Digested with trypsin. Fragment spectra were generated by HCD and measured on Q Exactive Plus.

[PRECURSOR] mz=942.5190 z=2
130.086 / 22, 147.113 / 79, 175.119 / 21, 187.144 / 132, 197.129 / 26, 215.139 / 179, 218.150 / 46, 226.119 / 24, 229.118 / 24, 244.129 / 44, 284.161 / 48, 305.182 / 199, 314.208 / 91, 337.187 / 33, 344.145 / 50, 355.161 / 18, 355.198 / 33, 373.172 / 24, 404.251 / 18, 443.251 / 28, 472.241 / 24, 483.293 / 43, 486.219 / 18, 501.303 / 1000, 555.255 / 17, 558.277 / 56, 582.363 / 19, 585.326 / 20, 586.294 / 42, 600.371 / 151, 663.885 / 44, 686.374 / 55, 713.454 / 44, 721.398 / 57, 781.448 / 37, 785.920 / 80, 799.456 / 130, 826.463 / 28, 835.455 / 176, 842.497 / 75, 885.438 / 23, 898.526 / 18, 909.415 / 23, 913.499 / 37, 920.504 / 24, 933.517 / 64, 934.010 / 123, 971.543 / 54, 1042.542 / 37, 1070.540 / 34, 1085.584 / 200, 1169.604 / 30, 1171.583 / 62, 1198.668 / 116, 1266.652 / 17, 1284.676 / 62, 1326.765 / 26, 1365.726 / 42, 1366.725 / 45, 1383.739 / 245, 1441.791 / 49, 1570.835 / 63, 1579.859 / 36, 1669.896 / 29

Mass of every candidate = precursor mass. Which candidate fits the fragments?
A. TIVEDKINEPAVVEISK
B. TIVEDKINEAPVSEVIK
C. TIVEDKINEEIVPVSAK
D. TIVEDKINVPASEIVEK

Answer: C (TIVEDKINEEIVPVSAK). A count of matched b and y ions gives 21 for A, 21 for B, 32 for C and 19 for D.

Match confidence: very high
Peaks accounted for:
mz,ion
501.303,y5+
1383.739,b12+
1085.584,y10+
305.182,y3+
215.139,b2+
835.455,y15++
600.371,y6+
187.144,a2+
799.456,b7+
934.010,parent-NH3++
1198.668,y11+
314.208,b3+
785.920,y14++
147.113,y1+
842.497,y8+
933.517,parent-H2O++
1570.835,y14+
1171.583,b10+
1284.676,b11+
721.398,y13++
558.277,b5+
686.374,b6+
971.543,y9+
344.145,internal VED
1441.791,y13+
284.161,internal PVS
218.150,y2+
1366.725,b12-H2O+ M+1
663.885,y12++
244.129,internal DK
713.454,y7+
483.293,y5-H2O+
1365.726,b12-H2O+
586.294,b10++
913.499,b8+
1042.542,b9+
781.448,b7-H2O+
1579.859,b14+
355.198,internal PVSA
1669.896,y15+
443.251,b4+
1326.765,y12+
197.129,b2-H2O+
472.241,internal VEDK
229.118,internal VE
373.172,internal EDK
130.086,y1-NH3+
582.363,y6-H2O+
404.251,y4+
355.161,internal EDK-H2O
486.219,internal INEE
1266.652,b11-H2O+